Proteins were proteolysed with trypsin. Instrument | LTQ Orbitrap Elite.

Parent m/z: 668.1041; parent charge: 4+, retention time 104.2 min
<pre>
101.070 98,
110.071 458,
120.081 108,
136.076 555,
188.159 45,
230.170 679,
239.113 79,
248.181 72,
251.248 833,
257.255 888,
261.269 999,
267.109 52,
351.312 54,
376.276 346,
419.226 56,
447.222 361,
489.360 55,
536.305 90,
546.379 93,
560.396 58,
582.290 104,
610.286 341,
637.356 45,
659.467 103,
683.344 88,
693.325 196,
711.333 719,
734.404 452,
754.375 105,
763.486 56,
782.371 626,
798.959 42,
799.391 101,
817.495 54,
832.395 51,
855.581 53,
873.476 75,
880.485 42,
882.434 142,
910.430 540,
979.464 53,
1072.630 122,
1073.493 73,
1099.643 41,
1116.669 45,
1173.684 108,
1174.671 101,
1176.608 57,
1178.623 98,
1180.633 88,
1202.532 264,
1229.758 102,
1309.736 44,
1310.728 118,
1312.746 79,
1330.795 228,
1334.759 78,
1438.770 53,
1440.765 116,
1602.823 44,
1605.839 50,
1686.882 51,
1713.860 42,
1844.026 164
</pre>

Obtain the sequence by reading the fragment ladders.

Neutral mass 2668.387 Da (precursor m/z 668.1041, 4+).

y-ion series, C-terminus onward, starting at 19.018 (water plus a proton):
y1 376.276: +357.258 = K(+229.16)
y2 536.305: +160.029 = C(+57.02)
y3 637.356: +101.051 = T
y4 734.404: +97.048 = P
y? 1116.669: +382.265 = an open gap
y? 1229.758: +113.089 = L/I
y? 1330.795: +101.037 = T
Subtract the last y ion from the whole peptide (MH+): 1338.60 = an open gap

Starting from a proton (1.007), the b series reads from the N-terminus:
b2 447.222: +446.215 = a mass that would fit C(+57.02) + G, after taking off the terminal +229.16
b3 610.286: +163.064 = Y
b4 711.333: +101.047 = T
b5 782.371: +71.038 = A
b6 910.430: +128.059 = Q
b7 1073.493: +163.063 = Y
b8 1202.532: +129.039 = E

Given the precursor mass, the b ion at 1202.532 and the y ion at 1330.795 break bonds that are 137.07 apart: H

What the steps support is [446.215]YTAQYEHTL[382.265]PTC(cam)K(tmt); they leave the rest open. I and L are not distinguished.

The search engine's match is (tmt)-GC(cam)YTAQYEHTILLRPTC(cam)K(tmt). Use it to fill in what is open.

446.215: (tmt)-GC(cam), 446.215 by calculation
382.265: LLR, 382.269 by calculation
The peptide's calculated mass is 2668.387 Da.

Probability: 99%
Assigned peaks: 376.276 = y1, 536.305 = y2, 637.356 = y3, 734.404 = y4, 1116.669 = y7, 1229.758 = y8, 1330.795 = y9, 798.959 = y11^2+, 880.485 = y12^2+, 447.222 = b2, 610.286 = b3, 711.333 = b4, 782.371 = b5, 910.430 = b6, 1073.493 = b7, 1202.532 = b8, 873.476 = y5-NH3, 1099.643 = y7-NH3, 693.325 = b4-H2O, 419.226 = a2, 582.290 = a3, 754.375 = a5, 882.434 = a6, 239.113 = int HT, 267.109 = int EH, 101.070 = immonium Q, 110.071 = immonium H, 136.076 = immonium Y, 230.170 = tag ion